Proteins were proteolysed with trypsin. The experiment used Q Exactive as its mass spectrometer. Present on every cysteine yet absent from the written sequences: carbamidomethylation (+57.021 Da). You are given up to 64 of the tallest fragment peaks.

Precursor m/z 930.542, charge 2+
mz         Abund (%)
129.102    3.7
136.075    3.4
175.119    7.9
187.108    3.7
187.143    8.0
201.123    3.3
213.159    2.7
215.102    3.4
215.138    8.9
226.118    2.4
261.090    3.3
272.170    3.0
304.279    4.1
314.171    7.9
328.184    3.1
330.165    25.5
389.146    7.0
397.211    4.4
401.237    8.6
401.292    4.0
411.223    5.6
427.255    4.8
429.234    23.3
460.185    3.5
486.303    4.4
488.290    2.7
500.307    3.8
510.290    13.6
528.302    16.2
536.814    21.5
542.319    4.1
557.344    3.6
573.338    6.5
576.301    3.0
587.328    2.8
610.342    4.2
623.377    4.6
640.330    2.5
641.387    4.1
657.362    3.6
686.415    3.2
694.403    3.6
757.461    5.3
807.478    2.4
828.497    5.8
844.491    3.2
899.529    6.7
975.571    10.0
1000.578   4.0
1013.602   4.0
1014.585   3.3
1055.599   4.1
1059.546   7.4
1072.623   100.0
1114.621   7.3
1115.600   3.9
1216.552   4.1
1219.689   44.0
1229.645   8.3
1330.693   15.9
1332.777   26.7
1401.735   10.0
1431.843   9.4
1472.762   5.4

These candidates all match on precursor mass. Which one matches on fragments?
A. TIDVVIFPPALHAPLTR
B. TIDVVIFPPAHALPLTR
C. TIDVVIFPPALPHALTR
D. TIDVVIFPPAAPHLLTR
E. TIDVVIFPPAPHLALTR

A
Ion types: b and y; matched: 18 for A, 16 for B, 16 for C, 15 for D and 15 for E.

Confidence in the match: 99%
Peaks accounted for:
ion	m/z
y_10	1072.62
y_11	1219.69
y_12	1332.78
b_3	330.17
b_4	429.23
y_10++	536.81
b_5	528.30
b_5-H2O	510.29
y_9	975.57
y_13	1431.84
b_2	215.14
a_4	401.24
a_2	187.14
int DVV	314.17
y_1	175.12
b_4-H2O	411.22
int IDVV	427.26
b_6-H2O	623.38
y_4	486.30
y_11++	610.34
y_10-NH3	1055.60
b_6	641.39
a_5	500.31
int DV-CO	187.11
y_6	694.40
y_5	557.34
int DV	215.10
int IDV	328.18
int PPALHA	587.33
y_9++	488.29
int VI	213.16
y_7	807.48
Likely co-fragmented peptide: MEQAATDNTAAALGDLLR, charge 2, m/z 930.95; its peaks: b_2 261.09, b_3 389.15, b_4 460.19, y_5 573.34, y_6 686.42, y_8 828.50, y_9 899.53, y_10 1000.58, y_11 1114.62, y_12 1229.65, y_13 1330.69, y_14 1401.74, y_15 1472.76